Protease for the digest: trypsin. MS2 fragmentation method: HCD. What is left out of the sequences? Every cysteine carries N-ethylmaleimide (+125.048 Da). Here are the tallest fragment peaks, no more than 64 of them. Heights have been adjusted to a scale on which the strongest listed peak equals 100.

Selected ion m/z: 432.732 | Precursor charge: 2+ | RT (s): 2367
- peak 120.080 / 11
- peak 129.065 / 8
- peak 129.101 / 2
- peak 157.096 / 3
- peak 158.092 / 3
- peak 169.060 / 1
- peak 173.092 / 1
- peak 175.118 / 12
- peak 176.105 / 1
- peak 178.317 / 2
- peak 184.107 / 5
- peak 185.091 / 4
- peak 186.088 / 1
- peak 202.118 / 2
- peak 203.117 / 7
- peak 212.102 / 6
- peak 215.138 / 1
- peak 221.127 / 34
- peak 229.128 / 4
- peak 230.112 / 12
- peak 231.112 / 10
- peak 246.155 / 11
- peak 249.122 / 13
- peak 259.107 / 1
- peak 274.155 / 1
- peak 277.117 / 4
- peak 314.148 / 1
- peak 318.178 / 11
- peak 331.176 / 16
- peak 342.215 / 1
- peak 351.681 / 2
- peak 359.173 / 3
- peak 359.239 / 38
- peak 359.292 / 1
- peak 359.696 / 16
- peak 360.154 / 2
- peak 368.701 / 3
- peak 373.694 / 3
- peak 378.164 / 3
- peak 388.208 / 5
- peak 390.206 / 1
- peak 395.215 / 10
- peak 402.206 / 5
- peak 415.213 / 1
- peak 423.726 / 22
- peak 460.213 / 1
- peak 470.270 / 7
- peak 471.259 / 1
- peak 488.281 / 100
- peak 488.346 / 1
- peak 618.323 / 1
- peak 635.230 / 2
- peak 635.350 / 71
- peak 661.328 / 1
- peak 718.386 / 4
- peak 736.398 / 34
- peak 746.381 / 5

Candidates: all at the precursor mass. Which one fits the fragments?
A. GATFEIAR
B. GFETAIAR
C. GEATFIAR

GATFEIAR, option A.

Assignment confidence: 99%
Interpreted peaks:
m/z 175.118: y1 +R
m/z 246.155: y2 +A
m/z 359.239: y3 +I
m/z 488.281: y4 +E
m/z 635.350: y5 +F
m/z 318.178: y5^2+
m/z 736.398: y6 +T
m/z 368.701: y6^2+
m/z 129.065: b2 +GA
m/z 230.112: b3 +T
m/z 158.092: y1-NH3
m/z 229.128: y2-NH3
m/z 342.215: y3-NH3
m/z 470.270: y4-H2O
m/z 471.259: y4-NH3
m/z 618.323: y5-NH3
m/z 718.386: y6-H2O
m/z 359.696: y6-H2O^2+
m/z 395.215: y7-H2O^2+
m/z 212.102: b3-H2O
m/z 359.173: b4-H2O
m/z 202.118: a3
m/z 423.726: p-H2O^2+
m/z 173.092: int AT
m/z 221.127: int TF-CO
m/z 231.112: int TF-H2O
m/z 249.122: int TF
m/z 259.107: int FE-H2O
m/z 277.117: int FE
m/z 360.154: int TFE-H2O
m/z 378.164: int TFE
m/z 120.080: Imm-F